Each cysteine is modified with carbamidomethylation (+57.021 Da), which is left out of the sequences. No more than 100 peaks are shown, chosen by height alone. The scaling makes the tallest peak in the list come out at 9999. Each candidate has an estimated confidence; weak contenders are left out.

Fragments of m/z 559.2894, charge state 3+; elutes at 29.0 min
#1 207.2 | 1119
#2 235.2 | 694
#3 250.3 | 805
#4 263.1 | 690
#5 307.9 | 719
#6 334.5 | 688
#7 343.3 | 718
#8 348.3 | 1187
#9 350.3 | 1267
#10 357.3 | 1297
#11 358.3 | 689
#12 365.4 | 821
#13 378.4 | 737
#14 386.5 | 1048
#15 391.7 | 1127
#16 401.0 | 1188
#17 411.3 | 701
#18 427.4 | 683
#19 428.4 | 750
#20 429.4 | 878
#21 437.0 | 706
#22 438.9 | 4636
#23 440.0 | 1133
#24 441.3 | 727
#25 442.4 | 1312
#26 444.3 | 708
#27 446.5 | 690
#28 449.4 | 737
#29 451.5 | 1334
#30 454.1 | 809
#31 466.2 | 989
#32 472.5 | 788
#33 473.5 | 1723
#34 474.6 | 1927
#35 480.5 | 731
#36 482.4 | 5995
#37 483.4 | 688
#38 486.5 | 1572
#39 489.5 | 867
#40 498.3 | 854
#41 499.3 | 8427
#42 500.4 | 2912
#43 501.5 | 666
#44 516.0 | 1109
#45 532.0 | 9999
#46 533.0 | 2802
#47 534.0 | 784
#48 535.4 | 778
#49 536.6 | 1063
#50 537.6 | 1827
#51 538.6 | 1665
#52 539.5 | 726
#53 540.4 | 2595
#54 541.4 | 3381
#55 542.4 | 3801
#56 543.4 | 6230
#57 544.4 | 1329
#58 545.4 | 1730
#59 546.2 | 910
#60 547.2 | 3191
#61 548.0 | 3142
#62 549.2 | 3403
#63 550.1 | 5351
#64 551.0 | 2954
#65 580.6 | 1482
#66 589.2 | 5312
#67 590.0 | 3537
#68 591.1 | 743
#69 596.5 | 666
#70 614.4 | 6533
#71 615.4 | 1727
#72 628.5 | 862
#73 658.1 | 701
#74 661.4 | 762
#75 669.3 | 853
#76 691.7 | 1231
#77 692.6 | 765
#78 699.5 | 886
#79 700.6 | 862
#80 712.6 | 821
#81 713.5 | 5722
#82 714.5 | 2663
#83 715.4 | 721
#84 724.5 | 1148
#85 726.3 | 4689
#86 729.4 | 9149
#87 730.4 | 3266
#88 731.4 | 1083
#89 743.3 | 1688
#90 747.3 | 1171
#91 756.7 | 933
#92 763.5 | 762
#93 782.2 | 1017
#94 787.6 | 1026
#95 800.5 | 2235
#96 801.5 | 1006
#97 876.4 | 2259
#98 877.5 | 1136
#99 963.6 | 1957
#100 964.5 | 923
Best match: LKGE(me)ATVSFDDPPSAK
Probability correct: 0.75
Not ruled out: LK(me)GEATVSFDDPPSAK (0.05)
Labelled peaks, assuming the first: 357.3: b7(2+); 365.4: y7(2+); 401.0: b8(2+); 438.9: y8(2+); 442.4: b4; 474.6: b9(2+); 482.4: y9(2+); 499.3: y5; 500.4: y5 iso1; 532.0: y10(2+) or b10(2+); 589.2: b11(2+); 614.4: y6 or b6; 713.5: b7; 714.5: b7 iso1; 729.4: y7; 730.4: y7 iso1; 782.2: y15(2+); 800.5: b8; 801.5: b8 iso1; 876.4: y8; 877.5: y8 iso1; 963.6: y9; 964.5: y9 iso1

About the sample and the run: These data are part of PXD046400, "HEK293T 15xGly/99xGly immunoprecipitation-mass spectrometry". The analysed material came from Homo sapiens. Recorded for this sample: strain: HEK293T; material: cells; extract: anti-HA immunoprecipitate. Peptides were generated by digestion with trypsin. How were the spectra acquired? On LTQ Orbitrap Elite, using CID. Fragment tolerance: 0.5 m/z.